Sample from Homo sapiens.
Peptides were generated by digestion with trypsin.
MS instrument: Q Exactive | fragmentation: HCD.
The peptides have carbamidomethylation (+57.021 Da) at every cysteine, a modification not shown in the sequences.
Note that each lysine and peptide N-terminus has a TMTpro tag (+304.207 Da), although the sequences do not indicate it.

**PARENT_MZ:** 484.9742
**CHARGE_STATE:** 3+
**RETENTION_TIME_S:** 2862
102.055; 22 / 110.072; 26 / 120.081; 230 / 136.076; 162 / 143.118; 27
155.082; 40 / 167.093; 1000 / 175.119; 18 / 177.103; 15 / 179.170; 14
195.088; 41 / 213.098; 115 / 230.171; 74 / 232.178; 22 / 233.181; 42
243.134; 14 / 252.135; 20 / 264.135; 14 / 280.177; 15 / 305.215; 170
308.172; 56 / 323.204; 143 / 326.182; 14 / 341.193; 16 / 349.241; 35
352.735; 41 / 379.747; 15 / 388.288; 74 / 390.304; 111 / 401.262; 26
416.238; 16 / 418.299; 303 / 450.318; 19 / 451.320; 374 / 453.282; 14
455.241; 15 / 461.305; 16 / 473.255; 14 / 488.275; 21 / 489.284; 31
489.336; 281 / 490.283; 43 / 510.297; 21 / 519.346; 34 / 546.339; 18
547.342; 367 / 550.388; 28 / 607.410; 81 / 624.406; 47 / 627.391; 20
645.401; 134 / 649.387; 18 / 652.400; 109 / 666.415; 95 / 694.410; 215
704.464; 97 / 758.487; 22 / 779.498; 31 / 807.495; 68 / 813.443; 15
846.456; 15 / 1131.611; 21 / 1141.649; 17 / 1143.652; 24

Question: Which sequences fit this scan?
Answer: IAYPPGVK
How sure: firm

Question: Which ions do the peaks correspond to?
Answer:
* 451.32 = y1+
* 550.39 = y2+
* 607.41 = y3+
* 704.46 = y4+
* 352.74 = y4++
* 401.26 = y5++
* 418.30 = b1+
* 489.34 = b2+
* 652.40 = b3+
* 390.30 = a1+
* 624.41 = a3+
* 252.14 = internal-PPG
* 136.08 = imm(Y)
* 305.22 = whole tag